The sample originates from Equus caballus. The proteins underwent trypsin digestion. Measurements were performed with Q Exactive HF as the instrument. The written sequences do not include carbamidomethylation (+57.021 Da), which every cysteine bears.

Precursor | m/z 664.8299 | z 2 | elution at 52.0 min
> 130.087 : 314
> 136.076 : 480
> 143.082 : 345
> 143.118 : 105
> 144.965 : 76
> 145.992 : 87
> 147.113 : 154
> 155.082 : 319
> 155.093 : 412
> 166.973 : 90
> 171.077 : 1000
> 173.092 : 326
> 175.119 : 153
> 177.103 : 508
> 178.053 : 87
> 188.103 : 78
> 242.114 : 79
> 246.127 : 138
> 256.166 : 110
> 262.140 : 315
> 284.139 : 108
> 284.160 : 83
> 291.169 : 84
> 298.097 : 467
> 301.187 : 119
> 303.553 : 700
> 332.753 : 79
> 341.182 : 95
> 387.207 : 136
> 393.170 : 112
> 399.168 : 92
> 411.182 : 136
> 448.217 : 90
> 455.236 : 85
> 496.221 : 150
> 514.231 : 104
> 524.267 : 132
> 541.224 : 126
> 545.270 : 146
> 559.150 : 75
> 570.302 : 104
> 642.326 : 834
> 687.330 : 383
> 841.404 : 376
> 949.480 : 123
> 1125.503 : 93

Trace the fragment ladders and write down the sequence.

At charge 2+, a precursor m/z of 664.8299 gives a neutral mass of 1327.645 Da.

The y ladder begins at 19.018 (water plus a proton) and is read from the C-terminus:
y1 147.113: +128.095 = K
y2 262.140: +115.027 = D
y3 448.217: +186.077 = W
y4 545.270: +97.053 = P
y5 642.326: +97.056 = P
Mass difference, last y ion to MH+: 686.33 = unidentified residues

b fragments, read from the N-terminus, starting with one proton (1.007):
b2 298.097: +297.090 = a gap that could be C(+57.02) + H
b3 411.182: +113.085 = L/I
b4 524.267: +113.085 = L/I
b5 687.330: +163.063 = Y

Reading, N- to C-terminus: [297.090]LLYPPWDK (unresolved stretches are given as masses). L = Leu or Ile.

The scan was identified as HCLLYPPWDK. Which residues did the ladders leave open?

297.090: HC(+57.02), 297.090 by calculation
Whole peptide: calculated 1327.638 Da, measured 1327.645.

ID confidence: 99%
Explained peaks:
  130.09 y1-NH3
  136.08 immonium Y
  147.11 y1
  262.14 y2
  298.10 b2
  387.21 internal CLL
  393.17 b3-H2O
  399.17 internal PWD
  411.18 b3
  448.22 y3
  496.22 internal PPWD
  524.27 b4
  545.27 y4
  642.33 y5
  687.33 b5